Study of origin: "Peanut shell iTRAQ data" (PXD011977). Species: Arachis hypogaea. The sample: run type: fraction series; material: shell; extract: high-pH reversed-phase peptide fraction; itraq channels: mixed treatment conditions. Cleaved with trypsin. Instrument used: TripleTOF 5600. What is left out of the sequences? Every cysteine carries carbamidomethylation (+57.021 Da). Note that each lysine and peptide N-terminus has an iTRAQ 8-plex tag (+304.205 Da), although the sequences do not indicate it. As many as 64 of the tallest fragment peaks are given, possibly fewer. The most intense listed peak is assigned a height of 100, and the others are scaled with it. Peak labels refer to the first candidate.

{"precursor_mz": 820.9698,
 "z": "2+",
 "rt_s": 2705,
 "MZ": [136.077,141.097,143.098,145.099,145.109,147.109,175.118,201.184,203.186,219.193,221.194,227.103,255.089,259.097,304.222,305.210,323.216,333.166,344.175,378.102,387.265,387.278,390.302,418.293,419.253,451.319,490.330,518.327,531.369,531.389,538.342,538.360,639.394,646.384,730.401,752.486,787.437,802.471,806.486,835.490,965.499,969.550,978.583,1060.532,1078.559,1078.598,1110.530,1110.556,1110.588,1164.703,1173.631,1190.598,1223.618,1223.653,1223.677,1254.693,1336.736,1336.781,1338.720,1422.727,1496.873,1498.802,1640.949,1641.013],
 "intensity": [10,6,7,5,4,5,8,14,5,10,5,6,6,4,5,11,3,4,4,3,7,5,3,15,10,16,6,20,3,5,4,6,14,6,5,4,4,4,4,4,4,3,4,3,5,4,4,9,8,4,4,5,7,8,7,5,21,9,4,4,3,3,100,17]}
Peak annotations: 175.118 = y1 +R; 387.265 = y3 +IV; 1110.556 = y10; 1223.653 = y11 +I; 418.293 = b1 +L; 531.389 = b2 +I; 806.486 = b5 +SGM; 969.550 = b6 +Y; 1254.693 = b9 +LGD; 390.302 = a1; 1640.949 = parent; 136.077 = Imm-Y
Proposed sequence: LISGMYLGDIVR (fairly confident, 95%)
Calculated monoisotopic mass: 1639.9274 Da | Precursor error: -1.4 ppm | Explained intensity: 35% | Bond coverage: 6 of 11 | Measured neutral mass: 1639.925 Da | Residues the ladder does not order: S3-M5, L7-D9, I10-V11